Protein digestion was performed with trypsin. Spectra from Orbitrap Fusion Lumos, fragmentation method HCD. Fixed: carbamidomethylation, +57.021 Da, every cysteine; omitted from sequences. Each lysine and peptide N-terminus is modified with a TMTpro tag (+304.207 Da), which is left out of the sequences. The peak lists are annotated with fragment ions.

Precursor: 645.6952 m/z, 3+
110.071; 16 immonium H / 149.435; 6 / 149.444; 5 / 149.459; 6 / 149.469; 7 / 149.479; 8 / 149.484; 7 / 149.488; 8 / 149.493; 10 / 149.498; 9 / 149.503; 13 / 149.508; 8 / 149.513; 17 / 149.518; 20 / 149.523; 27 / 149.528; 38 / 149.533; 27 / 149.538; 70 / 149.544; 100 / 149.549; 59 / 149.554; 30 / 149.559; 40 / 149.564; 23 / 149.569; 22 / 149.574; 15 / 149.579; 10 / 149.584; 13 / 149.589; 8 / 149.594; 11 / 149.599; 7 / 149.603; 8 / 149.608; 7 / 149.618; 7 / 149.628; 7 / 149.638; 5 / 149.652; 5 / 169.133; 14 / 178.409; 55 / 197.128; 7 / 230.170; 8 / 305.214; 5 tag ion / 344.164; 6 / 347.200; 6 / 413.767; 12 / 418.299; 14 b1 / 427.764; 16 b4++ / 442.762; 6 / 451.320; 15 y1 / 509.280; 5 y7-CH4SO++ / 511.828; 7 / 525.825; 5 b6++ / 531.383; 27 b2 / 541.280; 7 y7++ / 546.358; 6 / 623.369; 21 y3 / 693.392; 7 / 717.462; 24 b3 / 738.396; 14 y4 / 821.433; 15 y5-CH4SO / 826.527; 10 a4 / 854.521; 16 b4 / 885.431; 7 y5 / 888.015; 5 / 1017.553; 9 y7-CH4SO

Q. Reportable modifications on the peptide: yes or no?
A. Yes - oxidation on M7 and deamidation on N8.

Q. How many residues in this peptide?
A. Residue count: 11.

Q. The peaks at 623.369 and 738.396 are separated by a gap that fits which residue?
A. The gap is 115.027, which matches asparagine (N) with deamidation, residue mass 115.027.

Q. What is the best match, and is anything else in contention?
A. LLWHPVM[+15.9949]N[+0.9840]GDK, probability 0.99